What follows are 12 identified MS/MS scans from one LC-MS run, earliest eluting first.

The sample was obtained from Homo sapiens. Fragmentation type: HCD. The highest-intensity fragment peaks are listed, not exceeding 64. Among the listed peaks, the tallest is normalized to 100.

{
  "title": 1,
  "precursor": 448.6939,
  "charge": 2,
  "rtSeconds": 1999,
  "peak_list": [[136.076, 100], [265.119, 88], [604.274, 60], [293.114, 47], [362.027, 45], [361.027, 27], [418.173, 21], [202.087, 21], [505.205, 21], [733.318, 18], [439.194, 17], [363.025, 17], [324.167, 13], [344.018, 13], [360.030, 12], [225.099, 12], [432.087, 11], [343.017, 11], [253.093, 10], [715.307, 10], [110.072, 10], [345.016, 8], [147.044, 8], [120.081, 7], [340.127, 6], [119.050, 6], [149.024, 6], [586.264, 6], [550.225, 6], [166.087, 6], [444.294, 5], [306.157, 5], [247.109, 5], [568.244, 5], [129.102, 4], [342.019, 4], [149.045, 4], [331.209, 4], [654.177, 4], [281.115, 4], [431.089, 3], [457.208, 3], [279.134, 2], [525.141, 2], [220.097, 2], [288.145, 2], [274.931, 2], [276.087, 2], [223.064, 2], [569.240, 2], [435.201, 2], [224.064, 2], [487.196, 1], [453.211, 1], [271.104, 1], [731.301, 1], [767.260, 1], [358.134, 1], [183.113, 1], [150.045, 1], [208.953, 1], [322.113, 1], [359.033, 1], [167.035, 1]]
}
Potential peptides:
- YEVSHDF (99%)
Species: Homo sapiens
Matched peaks: 166.087 y1; 281.115 y2; 418.173 y3; 505.205 y4; 604.274 y5; 733.318 y6; 293.114 b2; 731.301 b6; 487.196 y4-H2O; 586.264 y5-H2O; 715.307 y6-H2O; 265.119 a2; 225.099 int. SH; 253.093 int. HD; 306.157 int. VSH-H2O; 322.113 int. SHD-H2O; 324.167 int. VSH; 340.127 int. SHD; 439.194 int. VSHD; 453.211 int. EVSH; 110.072 Imm-H; 120.081 Imm-F; 136.076 Imm-Y

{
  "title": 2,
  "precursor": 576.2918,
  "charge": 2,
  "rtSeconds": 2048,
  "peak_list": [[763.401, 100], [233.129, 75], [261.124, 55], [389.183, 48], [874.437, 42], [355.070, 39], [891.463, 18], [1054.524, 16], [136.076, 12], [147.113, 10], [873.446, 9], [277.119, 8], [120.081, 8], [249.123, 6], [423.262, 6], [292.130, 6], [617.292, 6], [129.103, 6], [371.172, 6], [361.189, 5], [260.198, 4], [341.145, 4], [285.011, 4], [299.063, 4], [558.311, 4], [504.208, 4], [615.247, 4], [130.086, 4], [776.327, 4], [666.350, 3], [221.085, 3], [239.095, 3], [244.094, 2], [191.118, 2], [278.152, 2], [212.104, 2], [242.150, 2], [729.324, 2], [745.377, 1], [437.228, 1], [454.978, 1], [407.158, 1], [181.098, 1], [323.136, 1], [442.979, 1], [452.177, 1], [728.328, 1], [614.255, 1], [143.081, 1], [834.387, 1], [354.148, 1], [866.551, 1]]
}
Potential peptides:
- PYQPNEYLK (99%)
Matched peaks: 147.113 y1; 260.198 y2; 423.262 y3; 666.350 y5; 763.401 y6; 891.463 y7; 1054.524 y8; 261.124 b2; 389.183 b3; 729.324 b6; 129.103 y1-H2O; 130.086 y1-NH3; 873.446 y7-H2O; 874.437 y7-NH3; 437.228 y7-H2O^2+; 371.172 b3-H2O; 233.129 a2; 361.189 a3; 212.104 int. PN; 244.094 int. NE; 292.130 int. YQ; 323.136 int. PNE-H2O; 341.145 int. PNE; 407.158 int. NEY; 504.208 int. PNEY; 617.292 int. PNEYL; 136.076 Imm-Y

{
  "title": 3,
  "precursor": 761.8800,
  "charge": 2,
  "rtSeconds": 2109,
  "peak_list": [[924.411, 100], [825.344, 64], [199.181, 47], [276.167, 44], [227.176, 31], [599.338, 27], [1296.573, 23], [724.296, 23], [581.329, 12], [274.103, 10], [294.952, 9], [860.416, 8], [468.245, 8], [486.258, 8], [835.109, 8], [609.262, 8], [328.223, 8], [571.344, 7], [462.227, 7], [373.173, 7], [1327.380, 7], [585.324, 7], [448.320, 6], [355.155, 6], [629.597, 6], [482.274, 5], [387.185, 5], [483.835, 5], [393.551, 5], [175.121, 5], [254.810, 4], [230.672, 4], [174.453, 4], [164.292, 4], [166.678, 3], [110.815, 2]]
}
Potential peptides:
- ILTDGVVTDM[Oxidation]ADTR (99%)
Species: Homo sapiens
Matched peaks: 175.121 y1; 276.167 y2; 462.227 y4; 609.262 y5; 724.296 y6; 825.344 y7; 924.411 y8; 1296.573 y12; 227.176 b2; 328.223 b3; 599.338 b6; 860.416 y8-CH4SO; 581.329 b6-H2O; 199.181 a2; 571.344 a6; 274.103 int. TDG; 373.173 int. TDGV; 387.185 int. LTDG

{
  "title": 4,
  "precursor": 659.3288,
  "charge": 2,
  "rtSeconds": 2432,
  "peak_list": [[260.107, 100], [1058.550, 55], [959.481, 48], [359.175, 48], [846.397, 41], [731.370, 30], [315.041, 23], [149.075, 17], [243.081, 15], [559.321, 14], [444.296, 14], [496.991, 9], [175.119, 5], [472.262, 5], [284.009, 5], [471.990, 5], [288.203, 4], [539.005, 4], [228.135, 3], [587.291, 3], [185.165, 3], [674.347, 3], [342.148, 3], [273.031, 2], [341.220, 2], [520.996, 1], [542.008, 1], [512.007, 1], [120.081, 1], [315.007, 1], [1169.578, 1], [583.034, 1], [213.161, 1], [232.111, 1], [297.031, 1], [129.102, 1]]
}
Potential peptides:
- MQVLDGDDGVLR (99%)
Species: Homo sapiens
Matched peaks: 175.119 y1; 288.203 y2; 444.296 y4; 559.321 y5; 674.347 y6; 731.370 y7; 846.397 y8; 959.481 y9; 1058.550 y10; 260.107 b2; 359.175 b3; 472.262 b4; 587.291 b5; 1169.578 y11-NH3; 243.081 b2-NH3; 342.148 b3-NH3; 232.111 a2; 185.165 int. VL-CO; 213.161 int. VL; 228.135 int. QV; 341.220 int. QVL

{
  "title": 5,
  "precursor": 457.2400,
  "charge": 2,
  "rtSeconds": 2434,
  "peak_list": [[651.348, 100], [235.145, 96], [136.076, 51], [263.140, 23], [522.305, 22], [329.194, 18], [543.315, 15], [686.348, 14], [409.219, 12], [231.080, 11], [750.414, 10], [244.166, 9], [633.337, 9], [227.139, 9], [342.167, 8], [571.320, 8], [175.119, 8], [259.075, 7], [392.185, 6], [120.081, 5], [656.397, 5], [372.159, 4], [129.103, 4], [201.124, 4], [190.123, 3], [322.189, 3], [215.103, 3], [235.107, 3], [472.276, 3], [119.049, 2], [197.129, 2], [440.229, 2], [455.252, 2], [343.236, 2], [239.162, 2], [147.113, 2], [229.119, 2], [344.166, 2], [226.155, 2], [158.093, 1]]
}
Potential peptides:
- YVELSFR (90%)
Species: Homo sapiens
Matched peaks: 175.119 y1; 322.189 y2; 409.219 y3; 522.305 y4; 651.348 y5; 750.414 y6; 263.140 b2; 392.185 b3; 158.093 y1-NH3; 633.337 y5-H2O; 235.145 a2; 201.124 int. LS; 229.119 int. VE; 235.107 int. SF; 120.081 Imm-F; 136.076 Imm-Y

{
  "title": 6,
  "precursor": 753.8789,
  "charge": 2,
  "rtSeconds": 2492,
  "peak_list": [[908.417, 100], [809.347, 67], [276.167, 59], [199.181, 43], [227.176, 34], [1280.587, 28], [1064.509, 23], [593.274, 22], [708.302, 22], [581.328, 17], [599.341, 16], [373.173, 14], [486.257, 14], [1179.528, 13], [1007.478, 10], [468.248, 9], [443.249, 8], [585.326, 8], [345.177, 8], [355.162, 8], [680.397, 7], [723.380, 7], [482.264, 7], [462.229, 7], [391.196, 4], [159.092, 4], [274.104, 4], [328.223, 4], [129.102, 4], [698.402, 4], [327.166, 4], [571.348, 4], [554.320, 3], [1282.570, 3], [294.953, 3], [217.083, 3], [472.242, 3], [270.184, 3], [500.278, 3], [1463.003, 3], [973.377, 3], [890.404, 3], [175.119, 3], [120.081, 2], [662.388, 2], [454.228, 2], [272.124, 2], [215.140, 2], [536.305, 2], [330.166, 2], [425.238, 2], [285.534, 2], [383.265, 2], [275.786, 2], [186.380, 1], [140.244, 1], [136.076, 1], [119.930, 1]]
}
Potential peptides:
- ILTDGVVTDMADTR (99%)
Species: Homo sapiens
Matched peaks: 175.119 y1; 276.167 y2; 391.196 y3; 462.229 y4; 593.274 y5; 708.302 y6; 809.347 y7; 908.417 y8; 1007.478 y9; 1064.509 y10; 1179.528 y11; 1280.587 y12; 227.176 b2; 328.223 b3; 443.249 b4; 500.278 b5; 599.341 b6; 698.402 b7; 890.404 y8-H2O; 425.238 b4-H2O; 482.264 b5-H2O; 581.328 b6-H2O; 680.397 b7-H2O; 199.181 a2; 571.348 a6; 215.140 int. LT; 217.083 int. TD; 272.124 int. DGV; 274.104 int. TDG; 330.166 int. LTD; 373.173 int. TDGV

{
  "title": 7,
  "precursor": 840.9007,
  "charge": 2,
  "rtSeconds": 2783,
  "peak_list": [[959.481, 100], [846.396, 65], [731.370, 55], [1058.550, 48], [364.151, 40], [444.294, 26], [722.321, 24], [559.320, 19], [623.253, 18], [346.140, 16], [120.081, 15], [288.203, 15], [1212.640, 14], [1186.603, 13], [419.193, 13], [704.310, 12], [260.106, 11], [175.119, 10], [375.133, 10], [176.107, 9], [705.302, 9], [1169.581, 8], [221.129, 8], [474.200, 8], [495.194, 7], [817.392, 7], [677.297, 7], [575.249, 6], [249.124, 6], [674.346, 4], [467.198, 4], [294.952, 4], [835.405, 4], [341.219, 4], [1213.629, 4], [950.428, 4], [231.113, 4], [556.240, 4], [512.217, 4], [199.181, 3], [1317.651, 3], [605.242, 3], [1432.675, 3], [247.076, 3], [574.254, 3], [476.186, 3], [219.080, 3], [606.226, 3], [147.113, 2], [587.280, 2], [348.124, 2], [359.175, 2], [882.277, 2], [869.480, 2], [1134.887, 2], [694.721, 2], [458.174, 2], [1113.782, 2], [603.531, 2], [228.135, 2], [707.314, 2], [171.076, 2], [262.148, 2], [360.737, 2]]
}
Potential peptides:
- FTDMQVLDGDDGVLR (99%)
Species: Homo sapiens
Matched peaks: 175.119 y1; 288.203 y2; 444.294 y4; 559.320 y5; 674.346 y6; 731.370 y7; 846.396 y8; 959.481 y9; 1058.550 y10; 1186.603 y11; 1317.651 y12; 1432.675 y13; 249.124 b2; 364.151 b3; 495.194 b4; 623.253 b5; 722.321 b6; 835.405 b7; 950.428 b8; 1169.581 y11-NH3; 231.113 b2-H2O; 346.140 b3-H2O; 605.242 b5-H2O; 606.226 b5-NH3; 704.310 b6-H2O; 817.392 b7-H2O; 221.129 a2; 467.198 a4; 219.080 int. DM-CO; 228.135 int. QV; 247.076 int. DM; 260.106 int. MQ; 341.219 int. QVL; 348.124 int. TDM; 359.175 int. MQV; 375.133 int. DMQ; 474.200 int. DMQV; 120.081 Imm-F

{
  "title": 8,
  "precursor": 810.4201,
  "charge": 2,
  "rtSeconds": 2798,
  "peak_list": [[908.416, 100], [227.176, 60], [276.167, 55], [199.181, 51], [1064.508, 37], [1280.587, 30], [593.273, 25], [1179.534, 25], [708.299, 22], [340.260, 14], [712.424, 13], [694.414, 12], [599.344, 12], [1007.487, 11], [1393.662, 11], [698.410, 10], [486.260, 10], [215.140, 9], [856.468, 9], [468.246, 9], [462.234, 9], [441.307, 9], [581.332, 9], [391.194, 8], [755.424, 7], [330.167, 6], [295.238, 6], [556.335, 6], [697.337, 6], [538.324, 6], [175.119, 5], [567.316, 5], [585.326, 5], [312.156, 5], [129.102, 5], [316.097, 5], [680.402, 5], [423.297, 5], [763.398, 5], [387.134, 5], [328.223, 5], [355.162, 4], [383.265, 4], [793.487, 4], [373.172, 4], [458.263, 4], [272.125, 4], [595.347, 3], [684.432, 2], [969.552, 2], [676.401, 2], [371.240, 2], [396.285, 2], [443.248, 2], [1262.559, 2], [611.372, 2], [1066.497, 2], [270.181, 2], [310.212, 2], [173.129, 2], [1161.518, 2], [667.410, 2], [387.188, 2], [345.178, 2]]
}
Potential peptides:
- LILTDGVVTDMADTR (99%)
Species: Homo sapiens
Matched peaks: 175.119 y1; 276.167 y2; 391.194 y3; 462.234 y4; 593.273 y5; 708.299 y6; 908.416 y8; 1007.487 y9; 1064.508 y10; 1179.534 y11; 1280.587 y12; 1393.662 y13; 697.337 y13^2+; 227.176 b2; 340.260 b3; 441.307 b4; 556.335 b5; 712.424 b7; 1161.518 y11-H2O; 423.297 b4-H2O; 538.324 b5-H2O; 595.347 b6-H2O; 694.414 b7-H2O; 793.487 b8-H2O; 199.181 a2; 684.432 a7; 215.140 int. LT; 272.125 int. DGV; 310.212 int. ILT-H2O; 312.156 int. LTD-H2O; 328.223 int. ILT; 330.167 int. LTD; 373.172 int. TDGV; 387.188 int. LTDG; 443.248 int. ILTD

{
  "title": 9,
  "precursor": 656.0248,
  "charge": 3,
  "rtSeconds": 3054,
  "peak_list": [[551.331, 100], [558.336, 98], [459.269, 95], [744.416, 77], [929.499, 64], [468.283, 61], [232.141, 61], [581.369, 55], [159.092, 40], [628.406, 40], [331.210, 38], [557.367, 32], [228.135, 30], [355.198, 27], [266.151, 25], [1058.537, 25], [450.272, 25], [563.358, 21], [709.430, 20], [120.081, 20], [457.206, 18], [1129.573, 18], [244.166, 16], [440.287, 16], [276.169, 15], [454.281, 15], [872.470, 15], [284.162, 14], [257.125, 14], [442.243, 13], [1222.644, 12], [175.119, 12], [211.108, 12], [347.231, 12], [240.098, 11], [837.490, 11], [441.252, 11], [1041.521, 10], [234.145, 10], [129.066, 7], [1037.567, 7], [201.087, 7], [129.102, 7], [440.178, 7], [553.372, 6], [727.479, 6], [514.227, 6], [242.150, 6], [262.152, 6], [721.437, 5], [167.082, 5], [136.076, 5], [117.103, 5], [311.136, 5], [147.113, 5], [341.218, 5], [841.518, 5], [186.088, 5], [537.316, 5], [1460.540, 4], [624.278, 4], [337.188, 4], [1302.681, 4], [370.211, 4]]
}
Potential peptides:
- PSVALLQQAQ[Deamidated]GQWVQVGR (99%)
Species: Homo sapiens
Matched peaks: 175.119 y1; 232.141 y2; 331.210 y3; 459.269 y4; 558.336 y5; 744.416 y6; 872.470 y7; 929.499 y8; 1058.537 y9; 1129.573 y10; 284.162 b3; 355.198 b4; 468.283 b5; 581.369 b6; 709.430 b7; 837.490 b8; 1037.567 b10; 1222.644 b12; 442.243 y4-NH3; 1041.521 y9-NH3; 167.082 b2-H2O; 266.151 b3-H2O; 337.188 b4-H2O; 450.272 b5-H2O; 563.358 b6-H2O; 440.287 a5; 553.372 a6; 186.088 int. GQ; 201.087 int. AQ[Deamidated]; 228.135 int. VQ; 242.150 int. LQ; 257.125 int. QQ; 370.211 int. LQQ; 457.206 int. QQAQ[Deamidated]; 159.092 Imm-W

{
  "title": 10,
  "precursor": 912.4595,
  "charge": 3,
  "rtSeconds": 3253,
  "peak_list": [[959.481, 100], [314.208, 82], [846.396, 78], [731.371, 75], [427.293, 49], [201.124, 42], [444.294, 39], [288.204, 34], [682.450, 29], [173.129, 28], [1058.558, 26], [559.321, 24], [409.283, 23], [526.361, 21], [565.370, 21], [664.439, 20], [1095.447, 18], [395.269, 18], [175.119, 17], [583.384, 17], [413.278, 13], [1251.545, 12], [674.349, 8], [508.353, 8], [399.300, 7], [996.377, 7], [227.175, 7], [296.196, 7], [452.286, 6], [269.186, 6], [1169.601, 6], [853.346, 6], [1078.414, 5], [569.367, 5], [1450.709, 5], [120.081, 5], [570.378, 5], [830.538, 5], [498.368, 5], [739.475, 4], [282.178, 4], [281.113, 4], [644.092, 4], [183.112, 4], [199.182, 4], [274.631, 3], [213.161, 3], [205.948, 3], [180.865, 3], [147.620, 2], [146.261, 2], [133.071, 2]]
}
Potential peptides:
- SIIIVGVGNADFTDM[Oxidation]QVLDGDDGVLR (99%)
Species: Homo sapiens
Matched peaks: 175.119 y1; 288.204 y2; 444.294 y4; 559.321 y5; 674.349 y6; 731.371 y7; 846.396 y8; 959.481 y9; 1058.558 y10; 201.124 b2; 314.208 b3; 427.293 b4; 526.361 b5; 583.384 b6; 682.450 b7; 739.475 b8; 183.112 b2-H2O; 296.196 b3-H2O; 409.283 b4-H2O; 508.353 b5-H2O; 565.370 b6-H2O; 664.439 b7-H2O; 173.129 a2; 399.300 a4; 498.368 a5; 199.182 int. II-CO; 213.161 int. IV; 227.175 int. II; 120.081 Imm-F

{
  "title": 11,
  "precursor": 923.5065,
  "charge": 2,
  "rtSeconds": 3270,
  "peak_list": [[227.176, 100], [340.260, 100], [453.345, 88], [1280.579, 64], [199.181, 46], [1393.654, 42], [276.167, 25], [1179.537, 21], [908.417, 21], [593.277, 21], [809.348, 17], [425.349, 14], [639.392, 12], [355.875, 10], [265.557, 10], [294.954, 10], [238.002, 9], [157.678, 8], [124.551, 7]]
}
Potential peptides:
- ILLILTDGVVTDMADTR (99%)
Species: Homo sapiens
Matched peaks: 276.167 y2; 593.277 y5; 809.348 y7; 908.417 y8; 1179.537 y11; 1280.579 y12; 1393.654 y13; 227.176 b2; 340.260 b3; 453.345 b4; 199.181 a2; 425.349 a4

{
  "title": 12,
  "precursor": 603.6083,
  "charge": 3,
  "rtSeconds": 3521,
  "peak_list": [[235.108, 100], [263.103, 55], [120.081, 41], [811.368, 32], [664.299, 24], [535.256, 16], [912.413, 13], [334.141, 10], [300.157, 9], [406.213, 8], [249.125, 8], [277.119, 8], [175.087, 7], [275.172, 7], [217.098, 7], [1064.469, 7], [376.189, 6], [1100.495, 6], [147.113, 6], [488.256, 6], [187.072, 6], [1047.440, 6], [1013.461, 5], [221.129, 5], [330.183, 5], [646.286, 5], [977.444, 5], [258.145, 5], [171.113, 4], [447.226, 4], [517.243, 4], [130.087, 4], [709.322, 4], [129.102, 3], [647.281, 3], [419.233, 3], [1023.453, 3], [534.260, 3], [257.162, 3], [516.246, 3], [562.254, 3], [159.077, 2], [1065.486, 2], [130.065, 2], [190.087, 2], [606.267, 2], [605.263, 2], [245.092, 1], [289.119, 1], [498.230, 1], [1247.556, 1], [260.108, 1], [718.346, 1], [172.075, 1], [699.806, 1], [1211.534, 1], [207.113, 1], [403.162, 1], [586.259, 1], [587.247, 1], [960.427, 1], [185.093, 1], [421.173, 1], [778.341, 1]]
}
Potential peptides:
- DFIGEFSTTFEEMQK (99%)
Species: Homo sapiens
Matched peaks: 147.113 y1; 275.172 y2; 406.213 y3; 535.256 y4; 664.299 y5; 811.368 y6; 912.413 y7; 1013.461 y8; 1100.495 y9; 1247.556 y10; 516.246 y13^3+; 263.103 b2; 376.189 b3; 562.254 b5; 709.322 b6; 129.102 y1-H2O; 130.087 y1-NH3; 257.162 y2-H2O; 258.145 y2-NH3; 517.243 y4-H2O; 646.286 y5-H2O; 498.230 y8-H2O^2+; 245.092 b2-H2O; 778.341 b7-H2O; 235.108 a2; 534.260 a5; 159.077 int. GE-CO; 171.113 int. IG; 187.072 int. GE; 221.129 int. TF-CO; 249.125 int. TF; 260.108 int. MQ; 277.119 int. EF; 300.157 int. IGE; 334.141 int. GEF; 421.173 int. GEFS; 447.226 int. FIGE; 120.081 Imm-F